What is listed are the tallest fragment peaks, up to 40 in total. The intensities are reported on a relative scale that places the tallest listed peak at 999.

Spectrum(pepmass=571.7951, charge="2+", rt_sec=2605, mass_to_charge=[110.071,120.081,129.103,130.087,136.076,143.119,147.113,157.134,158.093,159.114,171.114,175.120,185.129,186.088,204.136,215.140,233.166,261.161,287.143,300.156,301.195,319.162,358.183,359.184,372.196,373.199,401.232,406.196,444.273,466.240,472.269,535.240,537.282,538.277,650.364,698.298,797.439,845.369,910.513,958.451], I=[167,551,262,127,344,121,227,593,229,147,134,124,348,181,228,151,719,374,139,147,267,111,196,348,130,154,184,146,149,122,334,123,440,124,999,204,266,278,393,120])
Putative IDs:
* AIIFYESN[Deamidated]GK (almost certain, 99%)
Chemical formula: C53H79N11O17
Monoisotopic mass: 1141.5655 Da
Matched intensity: 35%
Backbone bonds with an ion: 8 of 9
Fragment annotation: 147.113 [y1], 204.136 [y2], 319.162 [y3], 406.196 [y4], 535.240 [y5], 698.298 [y6], 845.369 [y7], 958.451 [y8], 185.129 [b2], 129.103 [y1-H2O], 130.087 [y1-NH3], 157.134 [a2], 120.081 [immonium F], 136.076 [immonium Y]

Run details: Sample: Saccharomyces cerevisiae. Experimental condition: material: mitochondria; genotype: wild type; method: Orbitrap Exploris 480, DDA positive mode. Proteolysis was carried out with trypsin. Fragmentation | HCD.